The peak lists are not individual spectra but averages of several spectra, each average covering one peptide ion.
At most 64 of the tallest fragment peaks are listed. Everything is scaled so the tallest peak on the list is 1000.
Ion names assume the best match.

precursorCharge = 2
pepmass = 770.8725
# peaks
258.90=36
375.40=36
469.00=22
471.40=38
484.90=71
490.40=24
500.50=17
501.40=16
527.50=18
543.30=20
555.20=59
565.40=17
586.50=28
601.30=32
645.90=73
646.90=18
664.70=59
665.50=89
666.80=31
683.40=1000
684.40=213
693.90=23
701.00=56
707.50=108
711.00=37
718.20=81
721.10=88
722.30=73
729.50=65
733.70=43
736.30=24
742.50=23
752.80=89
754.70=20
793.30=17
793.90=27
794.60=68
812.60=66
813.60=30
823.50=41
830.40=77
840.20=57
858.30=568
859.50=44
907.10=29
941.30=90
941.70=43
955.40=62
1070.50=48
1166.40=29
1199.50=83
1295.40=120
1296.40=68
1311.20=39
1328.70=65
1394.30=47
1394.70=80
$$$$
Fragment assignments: 375.40 = y3+, 586.50 = y5+, 683.40 = y6+, 684.40 = y6+ iso1, 721.10 = y12++, 729.50 = b6+, 812.60 = y7+, 813.60 = y7+ iso1, 830.40 = a7+, 858.30 = b7+, 941.30 = y8+, 955.40 = b8+, 1070.50 = y9+, 1166.40 = b10+, 1199.50 = y10+, 1295.40 = b11+, 1296.40 = b11+ iso1, 1328.70 = y11+, 1394.70 = b12+
Suggested sequence: VIEEEEEPPNEVK
Confidence in the match: 0.99
Elemental formula: C66H105N15O27 | Intensity explained: 63% | Cleavages seen: 11 of 12 | Protein's organism: Schizosaccharomyces pombe | Order not shown by the fragments: P9-N10

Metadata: This one is from Schizosaccharomyces pombe. Fragmented using CID. MS2 resolution: low (0.5 m/z tolerance).